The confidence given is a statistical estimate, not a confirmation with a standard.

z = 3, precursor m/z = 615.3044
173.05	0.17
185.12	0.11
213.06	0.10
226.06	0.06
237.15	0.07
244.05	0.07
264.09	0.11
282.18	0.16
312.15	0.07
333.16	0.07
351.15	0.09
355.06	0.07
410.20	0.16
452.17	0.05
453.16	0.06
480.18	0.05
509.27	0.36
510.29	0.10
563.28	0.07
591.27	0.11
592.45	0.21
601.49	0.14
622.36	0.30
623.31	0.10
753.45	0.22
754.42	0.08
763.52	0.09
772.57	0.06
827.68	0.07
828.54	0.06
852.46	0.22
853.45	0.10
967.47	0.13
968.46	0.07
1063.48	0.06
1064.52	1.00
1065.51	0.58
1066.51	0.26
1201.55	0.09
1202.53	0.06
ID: GDQENVHPDVMLVQPR(+10) (0.99)
Chemical formula: C71[13C]6H124N20[15N]4O26S
Error: -0.4 ppm
Intensity explained: 79%
Species: Homo sapiens
Precursor neutral mass: 1842.891 Da
Explained peaks: y9+ 1064.52, y9+ 13C 1065.51, y4+ 509.27, y5+ 622.36, y7+ 852.46, y6+ 753.45, y10-H2O++ 592.45, b2+ 173.05, y2+ 282.18, y3+ 410.20, y10++ 601.49, y8+ 967.47, y2-H2O+ 264.09, y1+ 185.12, y4+ 13C 510.29, y5+ 13C 623.31, y7+ 13C 853.45, y10+ 1201.55, y13-H2O++ 763.52, y6+ 13C 754.42, y8+ 13C 968.46, y5++ 312.15, y10+ 13C 1202.53, a10+ 1063.48, y13++ 772.57

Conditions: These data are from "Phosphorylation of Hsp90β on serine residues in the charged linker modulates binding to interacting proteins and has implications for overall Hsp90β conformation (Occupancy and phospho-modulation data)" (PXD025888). Derived from Homo sapiens. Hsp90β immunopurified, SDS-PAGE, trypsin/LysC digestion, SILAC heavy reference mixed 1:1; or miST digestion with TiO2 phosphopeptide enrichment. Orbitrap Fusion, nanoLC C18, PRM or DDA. Instrument = Orbitrap Fusion. Low-resolution MS/MS; allow 0.5 m/z on fragment masses.